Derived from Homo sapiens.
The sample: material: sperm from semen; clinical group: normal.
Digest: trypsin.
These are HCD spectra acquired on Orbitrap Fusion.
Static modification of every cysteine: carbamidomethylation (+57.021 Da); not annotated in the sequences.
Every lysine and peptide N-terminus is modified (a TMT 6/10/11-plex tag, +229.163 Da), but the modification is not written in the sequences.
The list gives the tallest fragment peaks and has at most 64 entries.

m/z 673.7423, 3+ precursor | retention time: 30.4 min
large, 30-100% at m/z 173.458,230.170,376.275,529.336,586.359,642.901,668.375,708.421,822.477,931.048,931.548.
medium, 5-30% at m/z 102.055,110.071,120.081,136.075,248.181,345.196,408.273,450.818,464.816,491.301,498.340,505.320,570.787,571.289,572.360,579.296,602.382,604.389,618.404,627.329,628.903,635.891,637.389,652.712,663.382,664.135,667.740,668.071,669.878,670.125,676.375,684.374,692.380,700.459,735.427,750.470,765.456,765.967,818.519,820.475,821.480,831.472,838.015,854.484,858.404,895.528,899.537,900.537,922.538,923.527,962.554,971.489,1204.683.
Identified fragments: 102.06 -> imm(E) | 230.17 -> intact tag | 345.20 -> b1+ | 376.28 -> y1+ | 408.27 -> b3++ | 464.82 -> b4++ | 491.30 -> y2+ | 529.34 -> b5++ | 586.36 -> b6++ | 604.39 -> y3+ | 642.90 -> b7++ | 667.74 -> precursor-H2O+++ | 668.07 -> precursor-NH3+++ | 708.42 -> b8++ | 735.43 -> y4+ | 822.48 -> b10++ | 838.02 -> y10++ | 962.55 -> y6+ | 1204.68 -> y8+
Best candidate: DIKLENLMLDK
Conf.: low, 50%
Also possible: DLKLENLMLDK, low, 50%
Neutral mass: 2018.205 Da